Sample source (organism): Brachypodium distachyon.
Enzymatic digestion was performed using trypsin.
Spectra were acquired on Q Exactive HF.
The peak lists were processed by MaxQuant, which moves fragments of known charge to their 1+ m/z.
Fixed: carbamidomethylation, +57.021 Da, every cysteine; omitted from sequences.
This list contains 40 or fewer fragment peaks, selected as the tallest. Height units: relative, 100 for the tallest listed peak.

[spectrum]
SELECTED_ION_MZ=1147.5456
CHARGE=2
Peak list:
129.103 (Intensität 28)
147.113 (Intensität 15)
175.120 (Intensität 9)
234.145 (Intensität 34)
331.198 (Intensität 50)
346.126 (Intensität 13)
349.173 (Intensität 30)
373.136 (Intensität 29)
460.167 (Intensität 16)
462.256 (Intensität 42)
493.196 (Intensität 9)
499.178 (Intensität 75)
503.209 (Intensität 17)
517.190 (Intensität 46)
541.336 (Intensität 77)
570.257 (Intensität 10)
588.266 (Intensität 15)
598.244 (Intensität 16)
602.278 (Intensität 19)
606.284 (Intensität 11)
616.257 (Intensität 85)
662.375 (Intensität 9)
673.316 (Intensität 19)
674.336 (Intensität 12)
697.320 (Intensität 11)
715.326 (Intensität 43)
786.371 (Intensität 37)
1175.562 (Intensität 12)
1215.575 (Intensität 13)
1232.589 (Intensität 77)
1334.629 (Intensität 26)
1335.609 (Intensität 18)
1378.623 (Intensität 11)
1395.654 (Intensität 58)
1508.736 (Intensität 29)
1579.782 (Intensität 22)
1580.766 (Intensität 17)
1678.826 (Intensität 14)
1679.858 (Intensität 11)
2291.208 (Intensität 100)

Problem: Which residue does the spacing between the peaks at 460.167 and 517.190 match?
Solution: It works out to 57.023, which fits glycine (G) (residue mass 57.021).

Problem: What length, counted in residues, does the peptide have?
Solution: Residues: 23.

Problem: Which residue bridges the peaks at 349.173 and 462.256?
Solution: They sit 113.083 apart, and that matches leucine or isoleucine (L/I) (residue mass 113.084).

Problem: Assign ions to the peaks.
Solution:
y1-H2O	129.103
y1	147.113
y2	234.145
y3	349.173
b4	373.136
b5	460.167
y4	462.256
b6-H2O	499.178
b6	517.190
a7	588.266
b7-H2O	598.244
b7	616.257
y6	662.375
b8-H2O	697.320
b8	715.326
b9	786.371
y11	1175.562
y12-NH3	1215.575
y12	1232.589
y13-NH3	1378.623
y13	1395.654
y14	1508.736
y15	1579.782
y16	1678.826

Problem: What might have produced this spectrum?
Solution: [Acetyl]-ASDGSGVVALYGGNNNNSILDSK
Confidence in the match: 0.99

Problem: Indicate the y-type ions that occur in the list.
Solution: y1, y2, y3, y4, y6, y11, y12, y13, y14, y15 and y16.